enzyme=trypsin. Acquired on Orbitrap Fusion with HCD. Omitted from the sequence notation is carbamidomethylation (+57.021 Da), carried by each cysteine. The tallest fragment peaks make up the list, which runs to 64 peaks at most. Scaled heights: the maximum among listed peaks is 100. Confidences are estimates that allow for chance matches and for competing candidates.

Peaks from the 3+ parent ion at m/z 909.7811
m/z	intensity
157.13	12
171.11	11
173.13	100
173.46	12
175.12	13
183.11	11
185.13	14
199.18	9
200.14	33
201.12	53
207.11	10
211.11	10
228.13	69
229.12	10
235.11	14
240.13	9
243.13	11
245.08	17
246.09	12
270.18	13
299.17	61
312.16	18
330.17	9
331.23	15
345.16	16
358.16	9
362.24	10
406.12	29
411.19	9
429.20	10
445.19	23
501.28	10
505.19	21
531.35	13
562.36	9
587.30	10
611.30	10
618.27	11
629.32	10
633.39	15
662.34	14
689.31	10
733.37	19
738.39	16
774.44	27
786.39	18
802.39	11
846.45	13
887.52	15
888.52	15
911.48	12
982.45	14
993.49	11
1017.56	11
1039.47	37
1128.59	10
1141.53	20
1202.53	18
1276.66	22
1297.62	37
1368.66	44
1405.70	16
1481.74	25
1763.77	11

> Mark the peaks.
- 173.13: a2
- 183.11: b2-H2O
- 201.12: b2
- 312.16: b3-H2O
- 330.17: b3
- 345.16: internal AIC
- 358.16: internal EDI
- 362.24: y3
- 406.12: internal CMN
- 429.20: internal EDIA
- 445.19: b4
- 505.19: internal CMNV
- 562.36: y5
- 611.30: b6-H2O
- 629.32: b6
- 633.39: y6
- 911.48: y8
- 1141.53: y10
- 1297.62: y12
- 1368.66: y13
- 1481.74: y14

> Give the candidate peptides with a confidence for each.
TVEDIAICMNVIAGVDDYDATVSKK
P(correct): 0.99
Likely co-fragmented peptide: NLALEMQEIGADSIAIK, 2+, precursor 908.48. Ions: b2 228.13, b3 299.17, y3 331.23, y5 531.35, y8 774.44, y9 887.52